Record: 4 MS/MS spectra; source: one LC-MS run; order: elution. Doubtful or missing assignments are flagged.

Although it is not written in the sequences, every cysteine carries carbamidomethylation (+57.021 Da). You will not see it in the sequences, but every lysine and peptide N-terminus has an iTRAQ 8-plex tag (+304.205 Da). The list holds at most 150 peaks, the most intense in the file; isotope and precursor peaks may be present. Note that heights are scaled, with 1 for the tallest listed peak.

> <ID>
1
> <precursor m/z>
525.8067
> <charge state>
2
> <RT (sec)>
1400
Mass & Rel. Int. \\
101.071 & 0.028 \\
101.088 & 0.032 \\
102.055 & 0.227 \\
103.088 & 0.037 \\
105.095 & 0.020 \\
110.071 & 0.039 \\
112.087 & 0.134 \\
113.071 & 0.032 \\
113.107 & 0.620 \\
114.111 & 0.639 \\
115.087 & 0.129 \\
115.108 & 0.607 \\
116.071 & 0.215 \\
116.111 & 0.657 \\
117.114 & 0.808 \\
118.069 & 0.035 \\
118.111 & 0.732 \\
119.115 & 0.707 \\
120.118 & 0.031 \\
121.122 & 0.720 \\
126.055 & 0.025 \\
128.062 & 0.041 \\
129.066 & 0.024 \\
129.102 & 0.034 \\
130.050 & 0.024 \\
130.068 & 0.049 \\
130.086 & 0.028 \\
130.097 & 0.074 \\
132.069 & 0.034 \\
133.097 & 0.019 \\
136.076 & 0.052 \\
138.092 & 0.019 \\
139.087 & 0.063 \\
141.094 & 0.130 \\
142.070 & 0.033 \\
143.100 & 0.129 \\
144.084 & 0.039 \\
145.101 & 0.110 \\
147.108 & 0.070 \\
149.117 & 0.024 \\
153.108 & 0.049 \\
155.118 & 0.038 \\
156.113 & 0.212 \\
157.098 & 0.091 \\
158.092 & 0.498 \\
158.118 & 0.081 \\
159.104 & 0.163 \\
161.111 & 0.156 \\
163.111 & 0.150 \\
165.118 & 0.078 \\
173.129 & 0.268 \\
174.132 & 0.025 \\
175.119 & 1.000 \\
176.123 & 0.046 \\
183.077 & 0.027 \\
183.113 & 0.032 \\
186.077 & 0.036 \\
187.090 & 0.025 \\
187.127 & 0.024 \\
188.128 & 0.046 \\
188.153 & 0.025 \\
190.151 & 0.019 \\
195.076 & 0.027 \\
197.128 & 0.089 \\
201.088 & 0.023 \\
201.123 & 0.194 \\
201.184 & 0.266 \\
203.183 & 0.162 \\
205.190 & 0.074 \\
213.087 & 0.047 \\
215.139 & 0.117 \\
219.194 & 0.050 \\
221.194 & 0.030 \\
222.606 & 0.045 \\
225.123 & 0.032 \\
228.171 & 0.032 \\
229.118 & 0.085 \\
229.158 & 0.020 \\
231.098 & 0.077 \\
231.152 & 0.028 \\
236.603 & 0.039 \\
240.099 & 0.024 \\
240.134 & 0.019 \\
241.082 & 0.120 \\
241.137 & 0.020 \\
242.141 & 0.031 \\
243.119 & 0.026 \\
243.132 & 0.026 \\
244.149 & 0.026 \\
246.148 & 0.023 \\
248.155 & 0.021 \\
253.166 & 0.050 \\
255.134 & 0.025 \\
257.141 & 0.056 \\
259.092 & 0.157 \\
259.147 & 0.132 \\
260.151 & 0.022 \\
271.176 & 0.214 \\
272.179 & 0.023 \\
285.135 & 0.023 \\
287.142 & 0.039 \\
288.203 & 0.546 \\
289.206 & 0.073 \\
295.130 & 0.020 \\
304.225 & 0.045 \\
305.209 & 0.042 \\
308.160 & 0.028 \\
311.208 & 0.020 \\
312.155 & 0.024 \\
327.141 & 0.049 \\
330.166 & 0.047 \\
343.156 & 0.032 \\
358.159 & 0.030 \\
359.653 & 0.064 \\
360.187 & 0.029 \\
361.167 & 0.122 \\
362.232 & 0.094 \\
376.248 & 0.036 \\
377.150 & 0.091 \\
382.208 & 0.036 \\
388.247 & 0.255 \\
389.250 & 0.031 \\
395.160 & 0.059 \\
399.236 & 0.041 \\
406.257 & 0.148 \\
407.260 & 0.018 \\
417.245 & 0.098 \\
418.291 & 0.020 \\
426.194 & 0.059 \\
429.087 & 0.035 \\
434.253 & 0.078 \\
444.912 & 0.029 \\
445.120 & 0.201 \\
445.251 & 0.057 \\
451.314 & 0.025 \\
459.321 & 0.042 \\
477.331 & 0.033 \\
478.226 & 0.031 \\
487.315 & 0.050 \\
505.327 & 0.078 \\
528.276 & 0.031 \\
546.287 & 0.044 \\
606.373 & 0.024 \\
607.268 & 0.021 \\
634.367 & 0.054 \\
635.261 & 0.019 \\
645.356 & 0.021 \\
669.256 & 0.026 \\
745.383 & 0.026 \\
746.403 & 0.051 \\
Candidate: no reliable match

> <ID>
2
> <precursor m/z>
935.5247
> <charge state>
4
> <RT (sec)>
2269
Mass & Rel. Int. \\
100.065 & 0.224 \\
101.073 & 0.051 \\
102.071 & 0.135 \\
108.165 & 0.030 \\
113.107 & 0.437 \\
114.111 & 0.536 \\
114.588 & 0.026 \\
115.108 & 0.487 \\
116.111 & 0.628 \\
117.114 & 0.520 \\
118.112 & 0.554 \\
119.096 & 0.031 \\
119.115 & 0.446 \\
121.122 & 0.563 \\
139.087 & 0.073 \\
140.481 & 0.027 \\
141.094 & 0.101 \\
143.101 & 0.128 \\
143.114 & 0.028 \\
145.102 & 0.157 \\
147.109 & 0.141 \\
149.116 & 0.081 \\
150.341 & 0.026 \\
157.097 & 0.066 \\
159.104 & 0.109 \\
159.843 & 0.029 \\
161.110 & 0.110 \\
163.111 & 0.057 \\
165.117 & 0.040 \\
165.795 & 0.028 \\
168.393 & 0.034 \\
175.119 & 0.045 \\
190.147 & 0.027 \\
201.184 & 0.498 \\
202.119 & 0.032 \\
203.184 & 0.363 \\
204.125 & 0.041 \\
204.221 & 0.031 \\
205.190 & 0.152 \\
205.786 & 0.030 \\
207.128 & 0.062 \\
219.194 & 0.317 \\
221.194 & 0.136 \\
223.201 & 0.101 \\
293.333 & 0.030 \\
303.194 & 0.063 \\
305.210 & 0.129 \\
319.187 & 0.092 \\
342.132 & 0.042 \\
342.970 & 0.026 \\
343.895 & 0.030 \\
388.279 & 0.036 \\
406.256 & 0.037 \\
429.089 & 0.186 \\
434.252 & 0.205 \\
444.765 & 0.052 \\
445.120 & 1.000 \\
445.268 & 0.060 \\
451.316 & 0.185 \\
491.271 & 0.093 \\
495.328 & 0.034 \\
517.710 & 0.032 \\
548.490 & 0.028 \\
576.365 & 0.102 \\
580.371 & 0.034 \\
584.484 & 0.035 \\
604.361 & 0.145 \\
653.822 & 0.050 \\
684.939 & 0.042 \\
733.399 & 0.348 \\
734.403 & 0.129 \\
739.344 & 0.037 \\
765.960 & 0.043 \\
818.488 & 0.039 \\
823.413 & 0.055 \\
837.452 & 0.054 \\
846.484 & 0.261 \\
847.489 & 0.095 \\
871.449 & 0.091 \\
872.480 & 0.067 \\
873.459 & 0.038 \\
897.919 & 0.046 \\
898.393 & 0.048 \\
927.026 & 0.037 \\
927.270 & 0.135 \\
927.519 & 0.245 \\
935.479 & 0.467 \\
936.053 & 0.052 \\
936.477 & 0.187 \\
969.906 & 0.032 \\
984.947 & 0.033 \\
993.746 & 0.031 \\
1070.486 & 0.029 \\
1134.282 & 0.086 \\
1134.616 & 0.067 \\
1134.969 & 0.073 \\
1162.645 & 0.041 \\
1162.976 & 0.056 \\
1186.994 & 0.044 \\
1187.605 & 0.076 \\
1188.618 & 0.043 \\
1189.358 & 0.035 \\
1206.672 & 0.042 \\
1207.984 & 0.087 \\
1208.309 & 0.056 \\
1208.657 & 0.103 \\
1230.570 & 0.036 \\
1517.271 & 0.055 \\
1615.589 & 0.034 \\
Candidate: unassigned

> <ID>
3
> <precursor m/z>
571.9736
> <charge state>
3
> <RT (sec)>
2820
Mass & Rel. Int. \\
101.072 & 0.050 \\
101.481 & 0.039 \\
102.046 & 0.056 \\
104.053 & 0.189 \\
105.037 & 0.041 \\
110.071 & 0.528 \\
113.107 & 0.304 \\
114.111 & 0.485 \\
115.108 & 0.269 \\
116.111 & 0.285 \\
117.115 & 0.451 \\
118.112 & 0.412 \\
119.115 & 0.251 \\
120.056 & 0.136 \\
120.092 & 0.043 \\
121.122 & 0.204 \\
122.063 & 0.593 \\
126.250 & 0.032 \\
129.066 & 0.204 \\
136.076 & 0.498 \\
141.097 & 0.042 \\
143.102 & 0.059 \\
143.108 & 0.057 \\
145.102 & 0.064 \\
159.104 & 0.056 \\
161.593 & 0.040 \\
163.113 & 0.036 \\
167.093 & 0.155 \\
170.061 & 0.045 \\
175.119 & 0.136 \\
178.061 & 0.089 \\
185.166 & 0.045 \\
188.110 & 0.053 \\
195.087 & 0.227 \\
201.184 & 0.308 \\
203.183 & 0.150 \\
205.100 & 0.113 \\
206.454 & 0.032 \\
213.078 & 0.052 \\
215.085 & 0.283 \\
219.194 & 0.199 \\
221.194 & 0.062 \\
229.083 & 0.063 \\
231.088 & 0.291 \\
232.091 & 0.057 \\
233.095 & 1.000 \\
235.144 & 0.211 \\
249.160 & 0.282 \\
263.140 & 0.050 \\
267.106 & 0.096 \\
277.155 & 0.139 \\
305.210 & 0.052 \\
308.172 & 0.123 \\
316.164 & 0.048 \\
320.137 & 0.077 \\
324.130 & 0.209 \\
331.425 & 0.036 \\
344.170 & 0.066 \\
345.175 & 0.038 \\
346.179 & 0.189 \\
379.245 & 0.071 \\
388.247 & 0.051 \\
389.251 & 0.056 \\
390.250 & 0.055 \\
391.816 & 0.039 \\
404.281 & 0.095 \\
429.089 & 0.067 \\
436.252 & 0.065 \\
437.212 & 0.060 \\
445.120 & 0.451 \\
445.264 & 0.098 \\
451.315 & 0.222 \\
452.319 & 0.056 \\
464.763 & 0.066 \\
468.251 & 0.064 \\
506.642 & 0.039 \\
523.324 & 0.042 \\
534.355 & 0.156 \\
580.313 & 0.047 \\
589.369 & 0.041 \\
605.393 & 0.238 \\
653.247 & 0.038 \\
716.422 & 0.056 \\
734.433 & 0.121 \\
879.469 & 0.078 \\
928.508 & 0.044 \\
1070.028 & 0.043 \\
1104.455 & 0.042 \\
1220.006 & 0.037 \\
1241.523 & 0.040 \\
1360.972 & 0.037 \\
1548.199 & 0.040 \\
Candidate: none found

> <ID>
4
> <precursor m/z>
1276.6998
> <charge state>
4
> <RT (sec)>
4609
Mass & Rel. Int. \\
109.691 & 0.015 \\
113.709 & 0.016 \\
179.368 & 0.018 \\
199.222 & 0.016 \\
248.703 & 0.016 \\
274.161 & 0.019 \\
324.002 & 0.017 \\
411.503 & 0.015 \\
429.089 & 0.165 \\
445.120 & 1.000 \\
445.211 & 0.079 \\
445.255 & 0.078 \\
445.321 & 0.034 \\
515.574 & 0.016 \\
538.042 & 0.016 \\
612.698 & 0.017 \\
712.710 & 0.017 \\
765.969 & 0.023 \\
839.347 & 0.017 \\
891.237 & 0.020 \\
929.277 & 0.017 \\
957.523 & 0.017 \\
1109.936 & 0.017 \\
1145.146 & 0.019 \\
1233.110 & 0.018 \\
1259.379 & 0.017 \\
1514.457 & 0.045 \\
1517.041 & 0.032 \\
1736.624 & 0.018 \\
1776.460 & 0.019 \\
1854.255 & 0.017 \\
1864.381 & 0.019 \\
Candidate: unknown

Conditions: Source organism: Rattus rattus. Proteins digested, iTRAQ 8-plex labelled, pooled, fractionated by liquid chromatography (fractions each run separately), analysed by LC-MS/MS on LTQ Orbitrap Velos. Recorded for this sample: material: INS-1E insulinoma cells; strain: INS-1E. Proteolytic enzyme: trypsin. The spectra come from LTQ Orbitrap Velos, and fragmentation was by HCD.